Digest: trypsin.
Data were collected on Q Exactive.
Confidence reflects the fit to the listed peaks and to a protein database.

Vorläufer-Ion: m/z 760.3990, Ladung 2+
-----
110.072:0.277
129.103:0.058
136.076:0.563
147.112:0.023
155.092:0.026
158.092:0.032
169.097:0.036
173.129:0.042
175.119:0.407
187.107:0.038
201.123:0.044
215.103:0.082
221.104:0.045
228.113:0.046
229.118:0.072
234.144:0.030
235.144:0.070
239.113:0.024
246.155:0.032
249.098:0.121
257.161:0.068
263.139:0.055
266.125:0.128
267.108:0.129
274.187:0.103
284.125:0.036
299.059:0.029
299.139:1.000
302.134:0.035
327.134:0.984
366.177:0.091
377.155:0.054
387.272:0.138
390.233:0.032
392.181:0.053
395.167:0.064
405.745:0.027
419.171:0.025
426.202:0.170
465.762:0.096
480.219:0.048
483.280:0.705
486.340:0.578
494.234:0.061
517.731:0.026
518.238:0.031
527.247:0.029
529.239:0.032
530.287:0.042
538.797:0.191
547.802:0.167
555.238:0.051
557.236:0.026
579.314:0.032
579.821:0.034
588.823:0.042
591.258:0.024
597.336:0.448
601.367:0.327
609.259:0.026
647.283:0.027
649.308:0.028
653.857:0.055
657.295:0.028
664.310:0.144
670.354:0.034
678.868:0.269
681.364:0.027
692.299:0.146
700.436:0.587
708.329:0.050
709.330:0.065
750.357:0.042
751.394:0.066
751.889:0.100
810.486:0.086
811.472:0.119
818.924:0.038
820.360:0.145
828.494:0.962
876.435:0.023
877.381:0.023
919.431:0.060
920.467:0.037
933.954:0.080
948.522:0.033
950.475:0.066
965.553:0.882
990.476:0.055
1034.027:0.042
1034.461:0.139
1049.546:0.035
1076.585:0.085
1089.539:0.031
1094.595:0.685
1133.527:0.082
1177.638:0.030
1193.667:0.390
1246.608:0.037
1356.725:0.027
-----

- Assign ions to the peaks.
  175.119	y1 +R
274.187	y2 +V
387.272	y3 +I
486.340	y4 +V
601.367	y5 +D
700.436	y6 +V
828.494	y7 +Q
965.553	y8 +H
483.280	y8++
1094.595	y9 +E
547.802	y9++
1193.667	y10 +V
597.336	y10++
1356.725	y11 +Y
678.868	y11++
327.134	b2 +YY
426.202	b3 +V
692.299	b5 +EH
820.360	b6 +Q
919.431	b7 +V
1034.461	b8 +D
517.731	b8++
1133.527	b9 +V
1246.608	b10 +I
158.092	y1-NH3
257.161	y2-NH3
810.486	y7-H2O
811.472	y7-NH3
405.745	y7-H2O++
948.522	y8-NH3
1076.585	y9-H2O
538.797	y9-H2O++
588.823	y10-NH3++
670.354	y11-NH3++
299.139	a2
664.310	a5
751.394	precursor-H2O++
751.889	precursor-NH3++
201.123	internal VE-CO
229.118	internal VE
235.144	internal YV-CO
239.113	internal EH-CO
249.098	internal EH-H2O
263.139	internal YV
266.125	internal HQ
267.108	internal EH
366.177	internal VEH
377.155	internal EHQ-H2O
392.181	internal YVE
395.167	internal EHQ
480.219	internal HQVD
494.234	internal VEHQ
529.239	internal YVEH
110.072	imm. H
136.076	imm. Y

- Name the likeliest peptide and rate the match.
  1. YYVEHQVDVIVR, 99%
Likely interfering peptide: VDSIDDSGDTVKVTVTGSDGVSK, charge 3, m/z 761.04; its peaks: y1 147.112, b2 215.103, y2 234.144, b3 302.134, y4 390.233, y10 950.475, y11 1049.546, y12 1177.638